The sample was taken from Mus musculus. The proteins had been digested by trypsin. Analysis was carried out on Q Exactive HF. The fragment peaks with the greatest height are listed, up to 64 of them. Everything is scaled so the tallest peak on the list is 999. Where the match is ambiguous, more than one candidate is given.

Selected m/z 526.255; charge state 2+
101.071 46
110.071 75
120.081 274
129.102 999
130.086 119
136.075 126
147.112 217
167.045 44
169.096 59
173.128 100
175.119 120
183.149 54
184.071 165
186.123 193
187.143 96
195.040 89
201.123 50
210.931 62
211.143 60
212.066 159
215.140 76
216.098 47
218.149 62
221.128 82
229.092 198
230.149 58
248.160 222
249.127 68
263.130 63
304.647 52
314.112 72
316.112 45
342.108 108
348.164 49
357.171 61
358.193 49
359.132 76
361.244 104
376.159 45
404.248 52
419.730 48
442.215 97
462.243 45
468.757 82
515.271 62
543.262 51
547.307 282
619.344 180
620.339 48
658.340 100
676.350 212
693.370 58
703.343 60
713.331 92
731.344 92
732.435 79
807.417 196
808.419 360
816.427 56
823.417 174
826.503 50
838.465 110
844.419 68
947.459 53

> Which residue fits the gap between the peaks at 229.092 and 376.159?
A residue mass of 147.068, that of phenylalanine (F), matches the observed gap of 147.067.

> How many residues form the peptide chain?
Number of residues: 9.

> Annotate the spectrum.
147.112 y1 +K, 248.160 y2 +T, 361.244 y3 +I, 547.307 y5 +GE, 676.350 y6 +E, 823.417 y7 +F, 229.092 b2 +NN, 376.159 b3 +F, 129.102 y1-H2O, 130.086 y1-NH3, 230.149 y2-H2O, 658.340 y6-H2O, 212.066 b2-NH3, 359.132 b3-NH3, 348.164 a3, 316.112 internal EGE, 120.081 immonium F

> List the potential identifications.
NNFEGEITK (very high, 99%)
Probable second peptide in the scan: RGNNTTSLLSQSVAK [z=3] - 218.149 y2, 404.248 y4, 442.215 b4, 543.262 b5, 731.344 b7, 844.419 b8